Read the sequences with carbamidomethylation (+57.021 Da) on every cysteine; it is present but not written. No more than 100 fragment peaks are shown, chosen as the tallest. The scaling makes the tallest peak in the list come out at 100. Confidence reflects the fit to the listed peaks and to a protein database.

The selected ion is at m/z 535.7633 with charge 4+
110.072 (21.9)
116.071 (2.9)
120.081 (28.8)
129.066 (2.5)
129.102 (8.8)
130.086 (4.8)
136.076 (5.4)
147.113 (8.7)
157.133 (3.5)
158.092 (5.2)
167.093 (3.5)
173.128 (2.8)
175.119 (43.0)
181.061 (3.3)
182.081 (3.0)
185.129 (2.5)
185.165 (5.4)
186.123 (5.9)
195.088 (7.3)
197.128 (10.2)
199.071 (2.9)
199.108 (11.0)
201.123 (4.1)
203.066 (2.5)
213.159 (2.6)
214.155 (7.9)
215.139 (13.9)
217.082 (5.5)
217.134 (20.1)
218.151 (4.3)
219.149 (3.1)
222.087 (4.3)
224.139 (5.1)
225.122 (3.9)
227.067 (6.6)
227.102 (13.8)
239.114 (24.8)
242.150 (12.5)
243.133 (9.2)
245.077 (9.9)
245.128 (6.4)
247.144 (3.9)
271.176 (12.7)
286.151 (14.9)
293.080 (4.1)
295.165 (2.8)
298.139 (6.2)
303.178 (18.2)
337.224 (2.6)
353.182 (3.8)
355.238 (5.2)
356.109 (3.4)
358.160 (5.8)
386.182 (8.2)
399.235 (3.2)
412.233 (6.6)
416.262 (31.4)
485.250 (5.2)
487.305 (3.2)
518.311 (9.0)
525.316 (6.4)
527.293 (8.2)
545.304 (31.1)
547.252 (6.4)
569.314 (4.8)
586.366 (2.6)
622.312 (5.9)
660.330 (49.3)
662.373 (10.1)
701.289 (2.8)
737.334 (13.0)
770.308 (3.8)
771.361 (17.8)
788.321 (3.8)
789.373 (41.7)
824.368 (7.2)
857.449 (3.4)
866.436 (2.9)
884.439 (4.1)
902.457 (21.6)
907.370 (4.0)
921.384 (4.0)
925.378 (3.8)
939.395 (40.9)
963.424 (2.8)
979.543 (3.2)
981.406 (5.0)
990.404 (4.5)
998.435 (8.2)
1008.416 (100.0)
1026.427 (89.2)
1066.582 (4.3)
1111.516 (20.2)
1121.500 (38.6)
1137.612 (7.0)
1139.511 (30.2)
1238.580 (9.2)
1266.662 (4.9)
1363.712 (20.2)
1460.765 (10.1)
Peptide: THFVHDSDSLVLEDELQR
Probability correct: 0.99
Modifications: none
Monoisotopic mass: 2139.0233 Da
Explained intensity: 73%
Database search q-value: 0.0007
Observed mass: 2139.024 Da
Order taken from the database: T1-H2
Peak labels:
ion	m/z
b9-H2O+	1008.416
b9+	1026.427
y5+	660.330
y1+	175.119
y6+	789.373
b8+	939.395
b10-H2O+	1121.500
y3+	416.262
y4+	545.304
b10+	1139.511
imm. F	120.081
b2+	239.114
imm. H	110.072
y7+	902.457
a10+	1111.516
y2+	303.178
y6-H2O+	771.361
y2-NH3+	286.151
internal LE-CO	215.139
b6+	737.334
internal LQ	242.150
internal ED	245.077
internal LE	243.133
b11+	1238.580
b3+	386.182
y4-H2O+	527.293
a9+	998.435
internal LQ-CO	214.155
b7+	824.368
internal ED-H2O	227.067
b5+	622.312
internal LED	358.160
internal ED-CO	217.082
internal LV-CO	185.165
y1-NH3+	158.092
b4+	485.250
internal SL	201.123
y7-H2O+	884.439
b8-H2O+	921.384
internal FV	247.144
internal LE-H2O	225.122
y3-NH3+	399.235
internal FV-CO	219.149
internal SL-CO	173.128
internal LV	213.159
internal DS	203.066

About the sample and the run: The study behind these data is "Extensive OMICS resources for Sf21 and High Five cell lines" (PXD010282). Species listed for the study: Spodoptera frugiperda and Trichoplusia ni. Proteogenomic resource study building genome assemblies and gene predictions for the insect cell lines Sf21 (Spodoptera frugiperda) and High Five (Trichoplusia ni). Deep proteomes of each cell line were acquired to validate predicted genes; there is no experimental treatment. Experimental condition: strain: Sf21; material: cells; extract: tryptic peptides, high pH reversed-phase prefractionated; method: MaxQuant Andromeda peak list, HCD FTMS. Enzyme used for proteolysis: trypsin. Processing: isotope clusters collapsed and converted to charge 1; other peaks left as measured.